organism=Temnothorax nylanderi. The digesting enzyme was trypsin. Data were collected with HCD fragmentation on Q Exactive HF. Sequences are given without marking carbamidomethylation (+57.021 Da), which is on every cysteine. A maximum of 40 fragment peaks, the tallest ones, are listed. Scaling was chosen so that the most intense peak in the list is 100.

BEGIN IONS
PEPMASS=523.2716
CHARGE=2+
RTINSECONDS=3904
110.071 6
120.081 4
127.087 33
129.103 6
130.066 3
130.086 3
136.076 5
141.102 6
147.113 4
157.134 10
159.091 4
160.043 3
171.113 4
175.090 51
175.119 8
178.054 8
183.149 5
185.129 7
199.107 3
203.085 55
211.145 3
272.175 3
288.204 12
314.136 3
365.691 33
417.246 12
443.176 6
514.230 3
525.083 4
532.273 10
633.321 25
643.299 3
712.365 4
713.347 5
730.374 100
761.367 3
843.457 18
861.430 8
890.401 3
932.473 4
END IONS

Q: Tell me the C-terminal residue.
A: R = arginine.

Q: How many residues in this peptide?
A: It has 9 residues.

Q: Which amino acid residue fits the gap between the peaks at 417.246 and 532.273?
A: The difference is 115.027, which corresponds to aspartate (D), residue mass 115.027.

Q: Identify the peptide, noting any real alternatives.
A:
#1 AMLPTDELR (prob. 0.99)

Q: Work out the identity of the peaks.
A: [(175.119, "y1"), (288.204, "y2"), (417.246, "y3"), (532.273, "y4"), (633.321, "y5"), (730.374, "y6"), (365.691, "y6^2+"), (843.457, "y7"), (203.085, "b2"), (712.365, "y6-18"), (713.347, "y6-17"), (175.090, "a2"), (171.113, "int. PT-28"), (183.149, "int. LP-28"), (199.107, "int. PT"), (211.145, "int. LP"), (314.136, "int. PTD"), (443.176, "int. PTDE")]

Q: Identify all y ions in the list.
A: y1, y2, y3, y4, y5, y6 and y7.

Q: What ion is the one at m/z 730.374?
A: The m/z 730.374 peak is y6, meaning the last 6 residues (PTDELR), charge 1+.